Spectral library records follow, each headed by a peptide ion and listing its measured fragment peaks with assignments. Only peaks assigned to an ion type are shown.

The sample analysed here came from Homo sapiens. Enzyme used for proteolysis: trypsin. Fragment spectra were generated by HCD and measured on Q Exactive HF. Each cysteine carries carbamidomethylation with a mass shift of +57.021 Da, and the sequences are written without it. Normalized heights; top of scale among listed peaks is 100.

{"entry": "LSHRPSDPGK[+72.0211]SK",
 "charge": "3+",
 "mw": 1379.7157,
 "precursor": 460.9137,
 "mz": [201.124,216.134,225.098,234.146,294.167,294.672,300.117,355.199,381.199,388.201,394.209,397.201,423.217,434.259,442.230,456.220,491.286,494.284,522.280,570.321,588.335,590.807,634.324,793.394,887.443],
 "int": [5,4,6,21,9,16,5,24,12,8,31,12,18,10,11,13,16,4,8,8,100,20,38,11,7],
 "ann": ["b2+","y2-H2O+","int(SH)","y2+","int(HR)","y5++","int(PSD)","int(PGK[+72.0211])","int(SHR)","b7-H2O++","y10+++","b7++","y11+++","y3+","int(PGK[+72.0211]S)","int(RPSD)","y4+","b4+","y9++","y5-H2O+","y5+","y10++","y11++","b7+","y8+"]}
Confidence: high

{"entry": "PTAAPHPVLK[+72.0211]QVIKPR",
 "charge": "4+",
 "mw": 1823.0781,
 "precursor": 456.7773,
 "mz": [207.124,235.119,272.172,341.182,400.267,417.270,438.235,513.352,527.346,542.662,547.296,575.292,576.883,612.419,625.401,693.932,740.473,940.583,1053.681],
 "int": [35,89,49,34,46,30,37,86,37,19,17,20,27,65,100,23,29,20,29],
 "ann": ["int(PH-CO)","int(PH)","y2+","b4+","y3+","y10+++","b5+","y4+","y8++","y14+++","a6+","b6+","y9++","y5+","y10++","y11++","y6+","y7+","y8+"]}
Confidence: high

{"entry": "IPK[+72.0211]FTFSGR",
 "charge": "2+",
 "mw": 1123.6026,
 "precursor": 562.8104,
 "mz": [211.145,298.175,411.262,506.268,567.289,714.364,914.476],
 "int": [40,32,20,100,43,83,55],
 "ann": ["b2+","int(PK[+72.0211])","b3+","y8++","y5+","y6+","y7+"]}
Confidence: high

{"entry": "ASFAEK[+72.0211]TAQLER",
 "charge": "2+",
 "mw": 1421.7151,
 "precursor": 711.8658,
 "mz": [219.113,288.135,304.161,306.145,377.178,417.244,545.308,616.341,717.389,917.511,1046.547,1117.586],
 "int": [15,44,10,27,11,21,17,52,100,54,52,48],
 "ann": ["int(FA)","b3-H2O+","y2+","b3+","b4+","y3+","y4+","y5+","y6+","y7+","y8+","y9+"]}
Confidence: high

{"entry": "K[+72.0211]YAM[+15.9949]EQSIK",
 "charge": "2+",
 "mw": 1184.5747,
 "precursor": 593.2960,
 "mz": [260.196,329.221,336.192,347.230,364.186,405.146,435.223,457.277,475.284,561.296,582.263,604.329,687.365,711.300,751.365,758.406,822.404,921.468,985.469],
 "int": [5,3,100,13,16,5,12,4,6,3,3,8,8,3,7,38,38,19,14],
 "ann": ["y2+","y3-H2O+","a2+","y3+","b2+","int(M[+15.9949]EQ)","b3+","y4-H2O+","y4+","precursor-CH4SO++","b4+","y5+","y6-CH4SO+","b5+","y6+","y7-CH4SO+","y7+","y8-CH4SO+","y8+"]}
Confidence: high